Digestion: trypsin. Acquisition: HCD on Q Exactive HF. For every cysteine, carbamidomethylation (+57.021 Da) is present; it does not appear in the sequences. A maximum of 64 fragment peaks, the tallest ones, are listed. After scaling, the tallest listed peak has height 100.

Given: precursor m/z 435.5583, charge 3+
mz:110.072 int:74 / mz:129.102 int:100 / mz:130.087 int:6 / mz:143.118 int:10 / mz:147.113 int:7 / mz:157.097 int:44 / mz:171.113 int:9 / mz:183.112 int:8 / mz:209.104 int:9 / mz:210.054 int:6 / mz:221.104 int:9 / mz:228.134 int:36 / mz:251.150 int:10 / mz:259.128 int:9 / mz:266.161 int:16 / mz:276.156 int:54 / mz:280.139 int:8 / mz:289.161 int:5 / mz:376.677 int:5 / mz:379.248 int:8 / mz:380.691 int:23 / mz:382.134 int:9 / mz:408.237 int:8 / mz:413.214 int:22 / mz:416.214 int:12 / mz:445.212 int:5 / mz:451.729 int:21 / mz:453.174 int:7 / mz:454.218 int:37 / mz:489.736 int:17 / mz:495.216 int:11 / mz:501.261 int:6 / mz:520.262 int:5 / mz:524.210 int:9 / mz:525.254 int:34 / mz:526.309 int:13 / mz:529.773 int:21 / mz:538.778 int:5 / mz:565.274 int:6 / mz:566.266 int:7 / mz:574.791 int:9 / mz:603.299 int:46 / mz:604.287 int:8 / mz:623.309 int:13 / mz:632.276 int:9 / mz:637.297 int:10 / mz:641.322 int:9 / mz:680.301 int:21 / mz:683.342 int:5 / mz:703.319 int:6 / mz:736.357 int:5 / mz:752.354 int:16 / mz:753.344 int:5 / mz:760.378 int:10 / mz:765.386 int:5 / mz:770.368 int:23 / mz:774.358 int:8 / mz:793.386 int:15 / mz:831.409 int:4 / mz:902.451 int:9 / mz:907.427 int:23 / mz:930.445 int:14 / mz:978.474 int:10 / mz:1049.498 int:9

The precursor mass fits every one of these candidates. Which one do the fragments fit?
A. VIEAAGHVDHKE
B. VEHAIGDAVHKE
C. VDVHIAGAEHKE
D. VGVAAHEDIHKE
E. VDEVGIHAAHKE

Option D, VGVAAHEDIHKE.

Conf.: confident
Matched peaks: 276.156 [y2 +KE], 413.214 [y3 +H], 641.322 [y5 +DI], 770.368 [y6 +E], 907.427 [y7 +H], 454.218 [y7++], 489.736 [y8++ +A], 1049.498 [y9 +A], 525.254 [y9++], 574.791 [y10++ +V], 603.299 [y11++ +G], 157.097 [b2 +VG], 259.128 [y2-NH3], 623.309 [y5-H2O], 752.354 [y6-H2O], 753.344 [y6-NH3], 445.212 [y7-H2O++], 129.102 [a2], 143.118 [internal VA-CO], 171.113 [internal VA], 209.104 [internal AH], 228.134 [internal GVA], 251.150 [internal IH], 266.161 [internal HK], 280.139 [internal AAH], 379.248 [internal IHK], 382.134 [internal HED], 453.174 [internal AHED], 495.216 [internal HEDI], 110.072 [immonium H]